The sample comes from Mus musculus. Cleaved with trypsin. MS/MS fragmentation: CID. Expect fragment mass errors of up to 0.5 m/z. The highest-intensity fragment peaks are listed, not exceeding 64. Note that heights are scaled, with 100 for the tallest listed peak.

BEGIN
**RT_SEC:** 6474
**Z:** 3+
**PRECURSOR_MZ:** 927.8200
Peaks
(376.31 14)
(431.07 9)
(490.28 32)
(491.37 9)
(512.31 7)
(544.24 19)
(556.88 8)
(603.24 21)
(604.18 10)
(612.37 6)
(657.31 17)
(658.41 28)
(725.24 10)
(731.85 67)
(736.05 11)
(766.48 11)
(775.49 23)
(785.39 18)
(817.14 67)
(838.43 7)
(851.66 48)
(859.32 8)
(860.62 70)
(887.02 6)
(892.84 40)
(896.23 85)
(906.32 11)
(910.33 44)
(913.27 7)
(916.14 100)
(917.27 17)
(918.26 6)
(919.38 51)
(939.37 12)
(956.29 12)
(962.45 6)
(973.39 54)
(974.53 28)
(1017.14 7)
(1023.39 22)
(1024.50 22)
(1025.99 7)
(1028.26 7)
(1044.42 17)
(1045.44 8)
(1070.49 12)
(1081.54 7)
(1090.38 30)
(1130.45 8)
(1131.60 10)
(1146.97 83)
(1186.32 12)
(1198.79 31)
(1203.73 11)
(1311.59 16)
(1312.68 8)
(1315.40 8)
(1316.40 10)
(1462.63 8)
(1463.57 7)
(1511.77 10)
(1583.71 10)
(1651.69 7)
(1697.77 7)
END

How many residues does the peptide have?
Peptide length = 21 residues.

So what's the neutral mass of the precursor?
2780.438 Da, calculated as (m/z − 1.00728) × 3.

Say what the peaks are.
m/z 376.31: y1+
m/z 490.28: y2+
m/z 603.24: y3+
m/z 859.32: y5+
m/z 973.39: y7+
m/z 1044.42: y8+
m/z 1131.60: y9+
m/z 1023.39: b7+
m/z 512.31: b7++
m/z 1315.40: b9+
m/z 658.41: b9++
m/z 1462.63: b10+
m/z 731.85: b10++
m/z 775.49: b11++
m/z 1025.99: b17++
m/z 1090.38: b18++
m/z 1146.97: b19++
m/z 1203.73: b20++
m/z 906.32: b6-H2O+
m/z 766.48: b11-H2O++
m/z 860.62: b13-H2O++
m/z 1017.14: b17-H2O++
m/z 725.24: y12-NH3++ or y12-H2O++
m/z 491.37: y2+ 13C
m/z 604.18: y3+ 13C
m/z 974.53: y7+ 13C
m/z 1045.44: y8+ 13C
m/z 1463.57: b10+ 13C

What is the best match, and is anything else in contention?
[+229.1629]-TFADFLVYEFSTSAGGQQLNK[+229.1629] (secure)

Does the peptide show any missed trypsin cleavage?
Missed cleavages: none.

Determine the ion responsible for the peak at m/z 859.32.
m/z 859.32 is labelled y5+, which refers to the last 5 residues (QQLNK), charge 1+.

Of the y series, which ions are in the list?
y1, y2, y3, y5, y7, y8 and y9.

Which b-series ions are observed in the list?
b7, b9, b10, b11, b17, b18, b19 and b20.